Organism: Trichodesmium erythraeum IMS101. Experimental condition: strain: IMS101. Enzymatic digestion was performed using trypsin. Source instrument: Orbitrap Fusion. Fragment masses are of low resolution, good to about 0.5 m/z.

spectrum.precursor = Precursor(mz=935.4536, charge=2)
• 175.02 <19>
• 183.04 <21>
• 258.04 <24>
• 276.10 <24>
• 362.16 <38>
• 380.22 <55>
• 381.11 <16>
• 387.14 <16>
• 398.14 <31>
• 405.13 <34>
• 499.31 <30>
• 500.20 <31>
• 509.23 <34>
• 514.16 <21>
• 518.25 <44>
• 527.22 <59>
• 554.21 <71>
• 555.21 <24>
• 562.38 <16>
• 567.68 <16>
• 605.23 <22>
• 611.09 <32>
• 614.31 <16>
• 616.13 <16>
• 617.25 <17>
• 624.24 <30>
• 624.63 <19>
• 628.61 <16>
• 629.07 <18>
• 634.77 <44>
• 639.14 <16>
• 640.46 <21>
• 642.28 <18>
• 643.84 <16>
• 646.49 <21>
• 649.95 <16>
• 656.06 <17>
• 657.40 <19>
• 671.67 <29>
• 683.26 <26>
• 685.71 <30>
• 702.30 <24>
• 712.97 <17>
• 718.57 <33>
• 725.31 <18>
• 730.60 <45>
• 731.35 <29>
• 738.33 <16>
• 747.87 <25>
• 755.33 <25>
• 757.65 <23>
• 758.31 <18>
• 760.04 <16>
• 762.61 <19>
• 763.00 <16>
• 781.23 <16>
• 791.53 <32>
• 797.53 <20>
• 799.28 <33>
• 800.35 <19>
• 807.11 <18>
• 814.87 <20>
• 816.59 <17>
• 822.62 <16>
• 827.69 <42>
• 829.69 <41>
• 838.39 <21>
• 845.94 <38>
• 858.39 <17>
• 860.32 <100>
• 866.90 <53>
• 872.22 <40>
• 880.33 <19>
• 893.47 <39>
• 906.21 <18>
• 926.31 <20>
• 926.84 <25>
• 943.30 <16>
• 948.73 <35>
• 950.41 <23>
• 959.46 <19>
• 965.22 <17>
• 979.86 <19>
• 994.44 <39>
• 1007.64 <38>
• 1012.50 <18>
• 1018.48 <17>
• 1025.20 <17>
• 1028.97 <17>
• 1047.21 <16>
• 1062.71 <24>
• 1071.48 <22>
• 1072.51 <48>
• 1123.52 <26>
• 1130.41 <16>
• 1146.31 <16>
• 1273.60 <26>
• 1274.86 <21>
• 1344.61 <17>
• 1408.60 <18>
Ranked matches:
- ELHFASNPENNVIEEK - almost certain, 99%
Modifications: none
Elemental formula: C81H124N22O29
Calculated monoisotopic mass: 1868.8905 Da
Mass error: +1.2 ppm
Explained intensity: 19%
Cleavages seen: 8 of 15
Measured neutral mass: 1868.893 Da
Interpreted peaks:
m/z 276.10: y2
m/z 362.16: b3-H2O
m/z 380.22: b3
m/z 381.11: b3 isotope
m/z 387.14: y3-H2O
m/z 405.13: y3
m/z 499.31: a4
m/z 509.23: b4-H2O
m/z 518.25: y4
m/z 527.22: b4
m/z 617.25: y5
m/z 731.35: y6
m/z 781.23: b7-H2O
m/z 799.28: b7
m/z 800.35: b7 isotope
m/z 926.31: prec-H2O 2+
m/z 1071.48: y9